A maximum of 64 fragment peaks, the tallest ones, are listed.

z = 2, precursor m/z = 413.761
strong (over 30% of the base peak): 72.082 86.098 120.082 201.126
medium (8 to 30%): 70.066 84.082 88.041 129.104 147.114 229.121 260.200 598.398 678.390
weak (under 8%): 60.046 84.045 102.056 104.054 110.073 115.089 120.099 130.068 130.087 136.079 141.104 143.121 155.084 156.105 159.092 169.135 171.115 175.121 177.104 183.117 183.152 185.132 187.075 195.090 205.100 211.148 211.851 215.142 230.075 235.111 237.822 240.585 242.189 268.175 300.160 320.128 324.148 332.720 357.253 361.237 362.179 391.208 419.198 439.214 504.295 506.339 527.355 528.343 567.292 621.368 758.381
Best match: DIALGPLK [very likely]
PTMs: none
Elemental formula: C38H67N9O11
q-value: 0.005
From protein: ER membrane protein complex subunit 4 (EMC4, Q5J8M3)
Position in protein: 71-78
Neutral mass: 825.507 Da
Order taken from the database: D1-I2, L4-G5
What each peak is:
201.13,a_2
86.10,imm. L/I
598.40,y_6
70.07,imm. P
229.12,b_2
147.11,y_1
129.10,y_1-H2O
260.20,y_2
84.08,imm. K-NH3
88.04,a_1
130.09,y_1-NH3
300.16,b_3
527.36,y_5
357.25,y_3
171.12,int(LG)
183.15,int(PL-CO)
211.15,int(PL)
155.08,int(GP)
143.12,int(LG-CO)
242.19,y_2-H2O
185.13,int(IA)

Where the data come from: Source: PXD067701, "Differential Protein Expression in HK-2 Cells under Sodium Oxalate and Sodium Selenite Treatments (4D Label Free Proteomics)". The sample was obtained from Homo sapiens. Conditions of this sample: strain: HK-2; material: cells. The proteins underwent trypsin digestion. The spectra come from Q Exactive, and fragmentation was by HCD.